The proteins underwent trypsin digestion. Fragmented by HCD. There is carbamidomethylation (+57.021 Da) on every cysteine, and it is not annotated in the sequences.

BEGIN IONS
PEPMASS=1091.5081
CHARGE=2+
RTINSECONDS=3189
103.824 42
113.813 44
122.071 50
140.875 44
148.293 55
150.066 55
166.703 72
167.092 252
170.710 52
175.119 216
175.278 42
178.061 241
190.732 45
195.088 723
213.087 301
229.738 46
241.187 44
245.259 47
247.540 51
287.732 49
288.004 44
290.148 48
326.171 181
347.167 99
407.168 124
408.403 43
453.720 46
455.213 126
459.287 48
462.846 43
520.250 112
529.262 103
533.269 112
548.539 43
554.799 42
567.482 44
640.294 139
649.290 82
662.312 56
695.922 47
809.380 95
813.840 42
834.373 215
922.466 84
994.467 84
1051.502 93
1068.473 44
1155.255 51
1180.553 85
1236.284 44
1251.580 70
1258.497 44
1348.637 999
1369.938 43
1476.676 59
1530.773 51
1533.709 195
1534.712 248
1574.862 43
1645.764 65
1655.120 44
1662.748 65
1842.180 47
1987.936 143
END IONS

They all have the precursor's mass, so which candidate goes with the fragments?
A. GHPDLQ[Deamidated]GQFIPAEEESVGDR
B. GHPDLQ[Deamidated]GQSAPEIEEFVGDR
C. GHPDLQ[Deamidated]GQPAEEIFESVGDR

Selected: C, GHPDLQ[Deamidated]GQPAEEIFESVGDR.

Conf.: good, 95%
Fragment assignments: 167.092 (a2) | 175.119 (y1) | 195.088 (b2) | 213.087 (internal PD) | 290.148 (y2) | 326.171 (internal PDL) | 347.167 (y3) | 407.168 (b4) | 455.213 (internal PDLQ[Deamidated]) | 520.250 (b5) | 533.269 (y5) | 640.294 (internal PDLQ[Deamidated]GQ) | 649.290 (b6) | 662.312 (y6) | 809.380 (y7) | 834.373 (b8) | 922.466 (y8) | 994.467 (y18 2+) | 1051.502 (y9) | 1180.553 (y10) | 1251.580 (y11) | 1348.637 (y12) | 1476.676 (y13) | 1533.709 (y14) | 1534.712 (y14 isotope) | 1645.764 (y15-NH3) | 1662.748 (y15) | 1987.936 (y18)